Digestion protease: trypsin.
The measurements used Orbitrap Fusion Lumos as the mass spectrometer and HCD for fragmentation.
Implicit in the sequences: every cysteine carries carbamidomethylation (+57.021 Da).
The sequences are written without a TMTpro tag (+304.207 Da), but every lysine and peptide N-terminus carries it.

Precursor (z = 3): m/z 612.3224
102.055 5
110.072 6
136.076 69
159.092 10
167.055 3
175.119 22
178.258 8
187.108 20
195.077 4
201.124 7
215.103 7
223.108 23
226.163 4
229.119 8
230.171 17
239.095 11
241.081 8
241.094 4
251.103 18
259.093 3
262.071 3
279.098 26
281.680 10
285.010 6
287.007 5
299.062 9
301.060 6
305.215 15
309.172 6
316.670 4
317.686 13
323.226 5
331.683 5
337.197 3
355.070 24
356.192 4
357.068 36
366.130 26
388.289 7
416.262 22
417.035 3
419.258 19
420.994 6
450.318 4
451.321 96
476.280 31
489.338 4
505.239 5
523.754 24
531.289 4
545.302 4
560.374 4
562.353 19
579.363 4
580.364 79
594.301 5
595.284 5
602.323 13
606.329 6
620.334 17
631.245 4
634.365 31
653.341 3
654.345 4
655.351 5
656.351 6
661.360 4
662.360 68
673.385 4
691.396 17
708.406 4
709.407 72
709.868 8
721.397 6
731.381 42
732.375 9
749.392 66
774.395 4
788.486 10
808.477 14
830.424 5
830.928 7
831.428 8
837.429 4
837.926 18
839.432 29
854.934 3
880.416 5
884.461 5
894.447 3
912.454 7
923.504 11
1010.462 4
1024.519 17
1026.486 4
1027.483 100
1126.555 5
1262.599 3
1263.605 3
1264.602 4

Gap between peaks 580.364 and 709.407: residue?
Measured gap 129.043 versus residue mass 129.043: a match to glutamate (E).

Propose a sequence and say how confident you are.
* NGWSYDVEEK: 0.99

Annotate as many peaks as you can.
mz,ion
451.321,y1
226.163,y1^2
580.364,y2
709.407,y3
808.477,y4
923.504,y5
419.258,b1
476.280,b2
662.360,b3
749.392,b4
912.454,b5
1027.483,b6
1126.555,b7
562.353,y2-H2O
281.680,y2-H2O^2
691.396,y3-H2O
731.381,b4-H2O
894.447,b5-H2O
1010.462,b6-NH3
634.365,a3
721.397,a4
884.461,a5
187.108,int. DV-CO
201.124,int. VE-CO
215.103,int. DV
223.108,int. SY-CO
229.119,int. VE
241.081,int. EE-H2O
251.103,int. SY
259.093,int. EE
279.098,int. YD
366.130,int. SYD
102.055,Imm-E
136.076,Imm-Y
159.092,Imm-W
305.215,whole tag

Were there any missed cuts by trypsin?
Zero missed sites.

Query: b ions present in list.
b1, b2, b3, b4, b5, b6 and b7.